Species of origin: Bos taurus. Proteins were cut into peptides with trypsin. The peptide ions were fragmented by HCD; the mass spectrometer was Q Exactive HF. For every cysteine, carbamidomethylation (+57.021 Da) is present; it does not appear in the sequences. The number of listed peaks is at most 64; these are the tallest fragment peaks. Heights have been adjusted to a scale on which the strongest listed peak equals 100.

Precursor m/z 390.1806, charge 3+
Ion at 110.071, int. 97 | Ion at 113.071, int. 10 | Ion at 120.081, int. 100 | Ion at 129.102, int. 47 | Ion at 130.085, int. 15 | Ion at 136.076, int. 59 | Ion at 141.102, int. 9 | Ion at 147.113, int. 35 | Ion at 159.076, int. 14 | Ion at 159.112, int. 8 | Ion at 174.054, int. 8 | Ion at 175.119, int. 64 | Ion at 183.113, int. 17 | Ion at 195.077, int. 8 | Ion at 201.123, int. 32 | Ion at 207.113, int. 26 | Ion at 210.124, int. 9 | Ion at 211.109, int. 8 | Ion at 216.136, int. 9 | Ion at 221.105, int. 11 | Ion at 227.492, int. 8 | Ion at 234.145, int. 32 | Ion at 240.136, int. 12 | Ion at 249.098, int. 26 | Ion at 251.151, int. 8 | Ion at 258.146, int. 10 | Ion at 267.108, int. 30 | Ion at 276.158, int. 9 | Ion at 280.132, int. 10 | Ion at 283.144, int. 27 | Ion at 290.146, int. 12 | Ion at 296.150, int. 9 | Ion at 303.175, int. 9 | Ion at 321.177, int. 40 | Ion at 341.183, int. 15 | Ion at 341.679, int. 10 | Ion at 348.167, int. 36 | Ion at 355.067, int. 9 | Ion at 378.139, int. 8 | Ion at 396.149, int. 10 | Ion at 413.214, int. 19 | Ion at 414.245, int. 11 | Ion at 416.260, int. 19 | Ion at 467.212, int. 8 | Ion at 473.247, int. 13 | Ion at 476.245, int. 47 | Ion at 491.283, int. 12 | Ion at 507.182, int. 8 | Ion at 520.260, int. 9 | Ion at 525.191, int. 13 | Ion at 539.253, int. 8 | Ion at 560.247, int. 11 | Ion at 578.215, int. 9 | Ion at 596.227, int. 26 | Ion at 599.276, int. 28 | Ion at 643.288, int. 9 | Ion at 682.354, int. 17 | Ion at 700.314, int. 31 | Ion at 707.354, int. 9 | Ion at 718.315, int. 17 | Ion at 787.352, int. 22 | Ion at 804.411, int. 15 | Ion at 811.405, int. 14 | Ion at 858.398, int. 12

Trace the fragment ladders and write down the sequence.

Precursor m/z 390.1806, charge 3+, neutral mass 1167.520 Da.

Reading the y ions from the C-terminus, with water plus a proton (19.018) as the start:
y1 147.113: +128.095 = K
y2 276.158: +129.045 = E
y3 413.214: +137.056 = H
y ion 599.276: +186.062 = a gap that fits W, or A + D, or E + G (order open)
y ion 700.314: +101.038 = T
y ion 787.352: +87.038 = S
y ion 858.398: +71.046 = A
From: last y ion; to: whole peptide (MH+); difference: 310.13 = a gap that fits F + Y (order open)

Reading, N- to C-terminus: <gap 310.13>AST<gap 186.062>HEK (unresolved stretches are given as masses).

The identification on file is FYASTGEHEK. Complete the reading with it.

Gap 310.13 -> FY (310.132)
Gap 186.062 -> GE (186.064)
Peptide mass: 1167.520 Da (calculated).

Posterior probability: 0.99
Marked peaks:
- 120.081: imm(F)
- 110.071: imm(H)
- 136.076: imm(Y)
- 129.102: y(1)-H2O
- 147.113: y(1)
- 700.314: y(6)
- 599.276: y(5)
- 283.144: a(2)
- 207.113: y(3)^2
- 787.352: y(7)
- 413.214: y(3)
- 130.085: y(1)-NH3
- 858.398: y(8)
- 258.146: y(2)-H2O
- 276.158: y(2)
Likely co-fragmented peptide: EHEEAVSVDR, charge 3, m/z 390.85; its peaks: y(1) 175.119, b(2) 267.108, y(2) 290.146, b(3) 396.149, y(4) 476.245, b(4) 525.191, b(5) 596.227